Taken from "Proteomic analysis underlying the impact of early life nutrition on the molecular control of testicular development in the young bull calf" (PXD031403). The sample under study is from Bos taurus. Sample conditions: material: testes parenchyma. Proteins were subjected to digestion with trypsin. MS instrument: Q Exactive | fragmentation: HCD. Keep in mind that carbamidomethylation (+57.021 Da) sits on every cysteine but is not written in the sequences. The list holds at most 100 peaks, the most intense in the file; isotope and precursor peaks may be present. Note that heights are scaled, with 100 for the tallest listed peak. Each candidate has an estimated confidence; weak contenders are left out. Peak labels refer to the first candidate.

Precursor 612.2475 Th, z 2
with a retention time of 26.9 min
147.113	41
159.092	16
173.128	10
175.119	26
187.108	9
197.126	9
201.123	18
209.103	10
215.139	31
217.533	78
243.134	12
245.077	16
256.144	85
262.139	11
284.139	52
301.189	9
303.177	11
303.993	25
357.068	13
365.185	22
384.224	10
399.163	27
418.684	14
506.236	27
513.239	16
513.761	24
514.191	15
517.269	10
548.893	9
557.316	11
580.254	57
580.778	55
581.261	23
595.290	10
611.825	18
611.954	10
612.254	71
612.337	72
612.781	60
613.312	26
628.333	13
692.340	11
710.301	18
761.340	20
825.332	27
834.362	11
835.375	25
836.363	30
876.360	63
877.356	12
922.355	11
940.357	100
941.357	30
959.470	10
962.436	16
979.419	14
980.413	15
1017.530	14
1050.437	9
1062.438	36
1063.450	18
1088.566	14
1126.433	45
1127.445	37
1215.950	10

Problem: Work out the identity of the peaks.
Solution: y1 147.11; y3 365.19; y6 710.30; y7 825.33; y8 940.36; y9 1126.43; b2 284.14; b3 399.16; b4 514.19; y2-NH3 201.12; y3-CH4SO 301.19; y8-CH4SO 876.36; y8-H2O 922.36; y9-CH4SO 1062.44; a2 256.14; imm(W) 159.09; y8-CH4SO isotope 877.36; y8 isotope 941.36; y9-CH4SO isotope 1063.45; y9 isotope 1127.45

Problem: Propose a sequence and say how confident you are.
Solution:
1. PWDDETDM[+15.9949]AK, probability 99%